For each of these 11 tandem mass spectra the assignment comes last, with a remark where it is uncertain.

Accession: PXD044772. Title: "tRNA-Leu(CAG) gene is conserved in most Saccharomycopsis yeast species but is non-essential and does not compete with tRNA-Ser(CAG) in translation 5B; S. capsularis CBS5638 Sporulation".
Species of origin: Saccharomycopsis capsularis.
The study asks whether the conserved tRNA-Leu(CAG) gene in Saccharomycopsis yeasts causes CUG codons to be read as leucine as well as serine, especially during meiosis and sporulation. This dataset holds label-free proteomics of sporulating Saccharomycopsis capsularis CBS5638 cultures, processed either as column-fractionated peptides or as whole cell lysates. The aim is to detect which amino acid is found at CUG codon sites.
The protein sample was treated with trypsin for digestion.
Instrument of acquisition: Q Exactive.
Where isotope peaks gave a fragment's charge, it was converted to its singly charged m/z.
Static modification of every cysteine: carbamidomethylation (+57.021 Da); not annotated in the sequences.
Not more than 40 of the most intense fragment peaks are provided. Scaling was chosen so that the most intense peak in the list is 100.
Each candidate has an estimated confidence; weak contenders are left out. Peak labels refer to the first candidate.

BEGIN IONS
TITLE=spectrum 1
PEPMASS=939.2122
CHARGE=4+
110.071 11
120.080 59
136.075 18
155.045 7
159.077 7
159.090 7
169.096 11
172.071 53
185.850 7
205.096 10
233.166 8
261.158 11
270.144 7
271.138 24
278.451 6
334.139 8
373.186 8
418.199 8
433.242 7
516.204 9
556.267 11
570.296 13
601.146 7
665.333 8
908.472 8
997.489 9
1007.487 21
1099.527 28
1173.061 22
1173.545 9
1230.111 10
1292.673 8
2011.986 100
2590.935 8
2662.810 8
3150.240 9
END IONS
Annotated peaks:
- 433.242: y_4
- 570.296: y_5 +H
- 1292.673: y_11
- 1099.527: y_20²⁺
- 1173.061: y_21²⁺ +F
- 172.071: b_2 +GN
- 271.138: b_3 +V
- 2011.986: b_19
- 997.489: y_18-H2O²⁺
- 155.045: b_2-NH3
- 159.077: int(TG)
- 169.096: int(PA)
- 205.096: int(FG)
- 261.158: int(LF)
- 270.144: int(PAT)
- 334.139: int(FGE)
- 110.071: immonium H
- 120.080: immonium F
- 136.075: immonium Y
Ranking:
1. GNVFTNYQTGTILFGEPATNAQHSFFQ[+0.9840]LVHQGTK	0.25
2. GNVFTNYQTGTILFGEPATN[+0.9840]AQHSFFQLVHQGTK	0.20
3. GNVFTNYQTGTILFGEPATNAQ[+0.9840]HSFFQLVHQGTK	0.10
4. anything else	0.45

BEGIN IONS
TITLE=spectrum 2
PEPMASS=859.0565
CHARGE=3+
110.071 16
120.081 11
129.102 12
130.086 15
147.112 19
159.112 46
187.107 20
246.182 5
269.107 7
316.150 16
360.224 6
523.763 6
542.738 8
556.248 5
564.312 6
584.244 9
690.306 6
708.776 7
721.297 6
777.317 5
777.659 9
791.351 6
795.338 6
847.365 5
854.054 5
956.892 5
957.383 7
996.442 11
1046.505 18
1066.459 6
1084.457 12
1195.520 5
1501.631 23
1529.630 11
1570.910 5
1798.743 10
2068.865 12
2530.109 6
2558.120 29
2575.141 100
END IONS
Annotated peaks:
- 147.112: y_1 +K
- 246.182: y_2 +V
- 360.224: y_3 +N
- 564.312: y_5 +GF
- 523.763: y_10²⁺
- 996.442: y_18²⁺
- 187.107: b_2 +SV
- 316.150: b_3 +E
- 584.244: b_5 +MH
- 721.297: b_6 +H
- 708.776: b_12²⁺
- 1529.630: b_13 +L
- 1798.743: b_16 +PGD
- 956.892: b_17²⁺ +N
- 2068.865: b_19 +VG
- 129.102: y_1-H2O
- 130.086: y_1-NH3
- 159.112: a_2
- 556.248: a_5
- 1501.631: a_13
- 2575.141: parent
- 269.107: int(MH)
- 110.071: immonium H
- 120.081: immonium F
Ranking:
1. SVEMHHETLEQGLPGDNVGFNVK with a calcium ion in place of two protons (+37.947 Da); the site is not settled	0.90

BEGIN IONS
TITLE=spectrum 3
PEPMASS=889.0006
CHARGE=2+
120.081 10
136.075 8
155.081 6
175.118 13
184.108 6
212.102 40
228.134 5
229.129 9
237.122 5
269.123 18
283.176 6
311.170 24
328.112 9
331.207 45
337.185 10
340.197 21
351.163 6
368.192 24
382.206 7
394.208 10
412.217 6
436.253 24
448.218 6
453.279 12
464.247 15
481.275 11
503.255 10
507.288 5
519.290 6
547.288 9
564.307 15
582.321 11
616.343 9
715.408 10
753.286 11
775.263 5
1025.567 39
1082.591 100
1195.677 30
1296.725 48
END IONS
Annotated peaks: none made
Ranking: no peptide assigned

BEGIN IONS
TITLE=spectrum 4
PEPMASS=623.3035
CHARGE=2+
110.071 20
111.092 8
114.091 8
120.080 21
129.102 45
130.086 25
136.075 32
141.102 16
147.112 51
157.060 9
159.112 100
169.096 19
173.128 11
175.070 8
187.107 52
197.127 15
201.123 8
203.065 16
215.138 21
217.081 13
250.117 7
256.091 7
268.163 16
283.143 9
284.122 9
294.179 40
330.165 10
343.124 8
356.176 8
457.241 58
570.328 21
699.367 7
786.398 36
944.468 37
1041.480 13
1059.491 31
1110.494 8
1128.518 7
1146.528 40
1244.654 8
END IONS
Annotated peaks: none made
Ranking: no reliable match

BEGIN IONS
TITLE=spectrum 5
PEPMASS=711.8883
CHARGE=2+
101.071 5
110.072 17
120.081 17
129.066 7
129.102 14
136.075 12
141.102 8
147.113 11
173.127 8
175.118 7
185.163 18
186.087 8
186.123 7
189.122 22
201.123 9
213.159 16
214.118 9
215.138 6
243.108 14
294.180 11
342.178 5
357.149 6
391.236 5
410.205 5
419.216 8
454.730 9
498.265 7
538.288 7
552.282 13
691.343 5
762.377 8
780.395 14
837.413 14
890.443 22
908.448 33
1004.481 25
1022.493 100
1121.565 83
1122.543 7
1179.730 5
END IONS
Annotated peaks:
- 189.122: y_2 +VA
- 780.395: b_9
- 837.413: b_10 +G
- 419.216: b_10²⁺
- 908.448: b_11 +A
- 454.730: b_11²⁺
- 1022.493: b_12 +N
- 1121.565: b_13 +V
- 691.343: b_8-H2O
- 762.377: b_9-H2O
- 410.205: b_10-H2O²⁺
- 890.443: b_11-H2O
- 1004.481: b_12-H2O
- 552.282: b_13-H2O²⁺
- 101.071: int(AG-CO)
- 129.066: int(AG)
- 185.163: int(VI-CO)
- 186.087: int(AN)
- 186.123: int(NV-CO)
- 213.159: int(VI)
- 214.118: int(NV)
- 215.138: int(TI)
- 243.108: int(GAN)
- 110.072: immonium H
Ranking:
1. GTIGHAATAGANVIVA	0.90

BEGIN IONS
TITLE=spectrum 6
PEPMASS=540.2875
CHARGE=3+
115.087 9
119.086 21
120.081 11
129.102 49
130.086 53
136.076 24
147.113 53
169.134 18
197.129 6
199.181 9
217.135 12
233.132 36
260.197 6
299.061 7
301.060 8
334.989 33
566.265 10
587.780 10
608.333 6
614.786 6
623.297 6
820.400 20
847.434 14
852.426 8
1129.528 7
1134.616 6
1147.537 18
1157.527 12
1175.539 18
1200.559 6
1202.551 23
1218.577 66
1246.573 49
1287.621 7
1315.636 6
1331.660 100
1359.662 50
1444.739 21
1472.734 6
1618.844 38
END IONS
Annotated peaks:
- 147.113: y_1 +K
- 260.197: y_2 +I
- 1175.539: b_10
- 1246.573: b_11 +A
- 1359.662: b_12 +L
- 1472.734: b_13 +I
- 129.102: y_1-H2O
- 130.086: y_1-NH3
- 1157.527: b_10-H2O
- 614.786: b_11-H2O²⁺
- 1147.537: a_10
- 1218.577: a_11
- 1331.660: a_12
- 1444.739: a_13
- 1618.844: parent
Ranking:
1. NM[+15.9949]NDEIKSNIALIK	0.20
2. AAVQDGILPGGGTALLK + a calcium ion in place of two protons (+37.947 Da) (site open)	0.05
3. anything else	0.75

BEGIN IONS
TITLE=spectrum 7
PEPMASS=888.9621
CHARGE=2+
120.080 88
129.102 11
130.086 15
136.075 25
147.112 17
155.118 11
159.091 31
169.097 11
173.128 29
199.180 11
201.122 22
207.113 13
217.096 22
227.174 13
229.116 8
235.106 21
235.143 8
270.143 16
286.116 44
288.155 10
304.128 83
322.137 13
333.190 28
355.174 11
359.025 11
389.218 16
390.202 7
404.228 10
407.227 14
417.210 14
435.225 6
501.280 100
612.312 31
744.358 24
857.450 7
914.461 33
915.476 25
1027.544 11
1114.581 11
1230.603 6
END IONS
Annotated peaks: none made
Ranking: not identified

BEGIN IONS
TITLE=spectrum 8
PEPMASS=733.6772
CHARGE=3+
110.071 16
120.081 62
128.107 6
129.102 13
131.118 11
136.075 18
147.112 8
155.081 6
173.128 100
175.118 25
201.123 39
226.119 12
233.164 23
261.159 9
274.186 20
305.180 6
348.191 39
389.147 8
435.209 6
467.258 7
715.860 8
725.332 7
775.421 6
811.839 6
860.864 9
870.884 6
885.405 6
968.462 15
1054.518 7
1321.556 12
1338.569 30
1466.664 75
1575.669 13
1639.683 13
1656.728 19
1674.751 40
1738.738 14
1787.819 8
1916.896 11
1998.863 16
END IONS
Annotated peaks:
- 175.118: y_1 +R
- 274.186: y_2 +V
- 1639.683: y_14
- 1738.738: y_15 +V
- 201.123: b_2 +SI
- 348.191: b_3 +F
- 1575.669: y_14-CH4SO
- 1674.751: y_15-CH4SO
- 860.864: y_15-H2O²⁺
- 1787.819: y_16-CH4SO
- 173.128: a_2
- 233.164: int(IF-CO)
- 261.159: int(IF)
- 110.071: immonium H
- 120.081: immonium F
Ranking:
1. SIFIVGVDNVSSQQM[+15.9949]HEVR, carrying a calcium ion in place of two protons (+37.947 Da) at an undetermined site	0.40
2. anything else	0.60

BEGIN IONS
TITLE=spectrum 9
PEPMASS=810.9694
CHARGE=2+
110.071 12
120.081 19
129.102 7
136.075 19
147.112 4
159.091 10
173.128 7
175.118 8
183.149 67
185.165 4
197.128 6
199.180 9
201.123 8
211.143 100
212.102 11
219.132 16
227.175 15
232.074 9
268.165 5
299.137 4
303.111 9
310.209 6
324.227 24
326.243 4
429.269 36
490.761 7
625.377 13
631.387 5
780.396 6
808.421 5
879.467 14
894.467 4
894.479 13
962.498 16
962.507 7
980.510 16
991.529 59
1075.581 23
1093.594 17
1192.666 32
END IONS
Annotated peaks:
- 219.132: y_2 +IS
- 429.269: y_4 +PL
- 780.396: b_9
- 879.467: b_10 +V
- 980.510: b_11 +T
- 490.761: b_11²⁺
- 1093.594: b_12 +I
- 1192.666: b_13 +V
- 201.123: y_2-H2O
- 268.165: b_3-H2O
- 962.507: b_11-H2O
- 1075.581: b_12-H2O
- 310.209: int(IVP)
- 324.227: int(PLI)
- 110.071: immonium H
Ranking:
1. VSVVGGHSGVTIVPLIS	0.90

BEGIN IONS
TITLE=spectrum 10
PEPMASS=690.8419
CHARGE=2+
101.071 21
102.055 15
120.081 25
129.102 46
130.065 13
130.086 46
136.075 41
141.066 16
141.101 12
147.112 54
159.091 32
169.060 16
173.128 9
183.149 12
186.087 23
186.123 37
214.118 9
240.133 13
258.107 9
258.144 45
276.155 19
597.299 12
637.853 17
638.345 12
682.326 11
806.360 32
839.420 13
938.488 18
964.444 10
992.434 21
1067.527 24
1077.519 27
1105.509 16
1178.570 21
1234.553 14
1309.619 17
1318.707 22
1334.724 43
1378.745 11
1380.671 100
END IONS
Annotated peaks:
- 147.112: y_1 +K
- 276.155: y_2 +E
- 839.420: y_6
- 938.488: y_7 +V
- 1067.527: y_8 +E
- 1309.619: y_10 +NQ
- 186.087: b_2 +AN
- 806.360: b_7
- 992.434: b_8 +W
- 1105.509: b_9 +L
- 1234.553: b_10 +E
- 129.102: y_1-H2O
- 130.086: y_1-NH3
- 258.144: y_2-H2O
- 1178.570: y_9-NH3
- 169.060: b_2-NH3
- 964.444: a_8
- 1077.519: a_9
- 682.326: parent-NH3²⁺
- 1380.671: parent
- 258.107: int(QE)
- 101.071: immonium Q
- 102.055: immonium E
- 159.091: immonium W
Ranking:
1. ANQEVLEWLEK plus a sodium ion in place of a proton (+21.982 Da), site not determined	0.90

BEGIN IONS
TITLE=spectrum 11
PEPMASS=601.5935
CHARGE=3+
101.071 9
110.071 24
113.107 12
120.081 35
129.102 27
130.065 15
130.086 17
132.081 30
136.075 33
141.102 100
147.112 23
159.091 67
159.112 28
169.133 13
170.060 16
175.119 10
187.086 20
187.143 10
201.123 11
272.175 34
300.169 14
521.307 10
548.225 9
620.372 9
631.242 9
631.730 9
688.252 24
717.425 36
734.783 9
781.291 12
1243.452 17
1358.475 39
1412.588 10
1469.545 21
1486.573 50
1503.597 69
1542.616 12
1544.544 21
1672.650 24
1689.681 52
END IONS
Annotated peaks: none made
Ranking: no peptide assigned